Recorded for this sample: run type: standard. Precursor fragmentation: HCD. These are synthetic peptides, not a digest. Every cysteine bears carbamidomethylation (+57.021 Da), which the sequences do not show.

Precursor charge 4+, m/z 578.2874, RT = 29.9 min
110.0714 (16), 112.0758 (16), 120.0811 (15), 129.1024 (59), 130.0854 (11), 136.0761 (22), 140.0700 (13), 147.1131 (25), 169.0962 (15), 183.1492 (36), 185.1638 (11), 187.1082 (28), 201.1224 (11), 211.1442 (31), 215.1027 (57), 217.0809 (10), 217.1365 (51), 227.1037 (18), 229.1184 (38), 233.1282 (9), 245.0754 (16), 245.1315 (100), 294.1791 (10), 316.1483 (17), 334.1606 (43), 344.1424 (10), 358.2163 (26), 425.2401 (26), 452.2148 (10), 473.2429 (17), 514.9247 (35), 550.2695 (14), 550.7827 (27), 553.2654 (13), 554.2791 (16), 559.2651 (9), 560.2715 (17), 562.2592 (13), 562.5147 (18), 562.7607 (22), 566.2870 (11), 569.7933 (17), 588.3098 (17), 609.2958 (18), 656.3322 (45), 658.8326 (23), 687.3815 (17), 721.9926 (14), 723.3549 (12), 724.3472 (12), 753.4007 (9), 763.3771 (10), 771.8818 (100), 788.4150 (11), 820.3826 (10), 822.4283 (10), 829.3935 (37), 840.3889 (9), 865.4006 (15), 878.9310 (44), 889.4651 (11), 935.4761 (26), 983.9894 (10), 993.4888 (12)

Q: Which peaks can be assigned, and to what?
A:
m/z 110.07: Imm-H
m/z 120.08: Imm-F
m/z 129.10: y1-H2O
m/z 130.09: y1-NH3
m/z 147.11: y1
m/z 183.15: internal PL-CO
m/z 187.11: a2
m/z 201.12: internal EV-CO
m/z 211.14: internal PL
m/z 215.10: b2
m/z 217.08: internal DE-CO
m/z 227.10: internal EP
m/z 229.12: internal EV
m/z 245.08: internal DE
m/z 294.18: y2
m/z 316.15: a3
m/z 344.14: b3
m/z 425.24: internal PLVD
m/z 514.92: y13(3+)
m/z 553.27: y14(3+)
m/z 554.28: b5
m/z 609.30: y10(2+)
m/z 656.33: y17(3+)
m/z 658.83: y11(2+)
m/z 723.35: b13(2+)
m/z 763.38: y13-NH3(2+)
m/z 771.88: y13(2+)
m/z 820.38: y14-H2O(2+)
m/z 829.39: y14(2+)
m/z 865.40: y7
m/z 878.93: y15(2+)
m/z 935.48: y16(2+)
m/z 983.99: y17(2+)
m/z 993.49: y8

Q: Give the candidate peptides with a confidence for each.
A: VDEPLVDPEVSHKAQEENFK (confidence 99%)

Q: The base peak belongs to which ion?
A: You are looking at y13(2+) at m/z 771.8818, which corresponds to the last 13 residues (PEVSHKAQEENFK), charge 2+.

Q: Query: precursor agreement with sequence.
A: Against the calculated m/z of 578.2867, the error is +1.3 ppm.

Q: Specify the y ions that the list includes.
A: y1, y2, y7, y8, y10, y11, y13, y14, y15, y16 and y17.

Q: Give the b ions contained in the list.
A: b2, b3, b5 and b13.